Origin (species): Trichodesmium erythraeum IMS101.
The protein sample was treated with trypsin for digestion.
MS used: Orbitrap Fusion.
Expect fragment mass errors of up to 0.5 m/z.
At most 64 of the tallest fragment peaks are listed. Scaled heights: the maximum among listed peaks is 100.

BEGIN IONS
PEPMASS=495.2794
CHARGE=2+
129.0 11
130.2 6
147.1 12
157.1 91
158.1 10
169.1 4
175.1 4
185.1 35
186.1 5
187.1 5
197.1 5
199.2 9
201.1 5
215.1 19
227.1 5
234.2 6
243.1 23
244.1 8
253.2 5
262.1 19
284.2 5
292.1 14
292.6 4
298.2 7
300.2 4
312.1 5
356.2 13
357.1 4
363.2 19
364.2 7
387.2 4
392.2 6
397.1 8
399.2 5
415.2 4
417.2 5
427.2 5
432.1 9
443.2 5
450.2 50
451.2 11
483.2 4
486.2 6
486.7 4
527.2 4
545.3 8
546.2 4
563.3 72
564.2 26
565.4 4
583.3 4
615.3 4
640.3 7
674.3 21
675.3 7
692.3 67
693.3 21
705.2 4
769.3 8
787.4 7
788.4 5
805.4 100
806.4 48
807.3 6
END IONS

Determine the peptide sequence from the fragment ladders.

The precursor is at m/z 495.2794, its charge is 2+, and its neutral mass is 988.544 Da.

y-ion series, C-terminus onward, starting at 19.018 (water plus a proton):
y1 147.1: +128.1 = K/Q
y2 262.1: +115.0 = D
y3 363.2: +101.1 = T
y4 450.2: +87.0 = S
y5 563.3: +113.1 = L/I
y6 692.3: +129.0 = E
y7 805.4: +113.1 = L/I
End of the y ladder to MH+: 184.2 = a gap (could be A + L/I, or P + S, in either order)

b fragments, read from the N-terminus, starting with one proton (1.007):
b2 185.1: +184.1 = a gap (could be A + L/I, or P + S, in either order)
b3 298.2: +113.1 = L/I
b4 427.2: +129.0 = E

Together the steps give [184.1]LELSTD(K/Q), with each open stretch written as its mass. Mass does not tell L from I, so L stands for either.

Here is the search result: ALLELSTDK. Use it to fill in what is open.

AL accounts for the 184.1 gap (calc. 184.121).
Whole peptide: calculated 988.544 Da, measured 988.544.

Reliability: 99%
Peak assignments:
  129.0 y1-H2O
  147.1 y1
  157.1 a2
  185.1 b2
  262.1 y2
  298.2 b3
  363.2 y3
  399.2 a4
  427.2 b4
  432.1 y4-H2O
  450.2 y4
  451.2 y4 13C
  545.3 y5-H2O
  563.3 y5
  564.2 y5 13C
  674.3 y6-H2O
  692.3 y6
  693.3 y6 13C
  787.4 y7-H2O
  805.4 y7
  806.4 y7 13C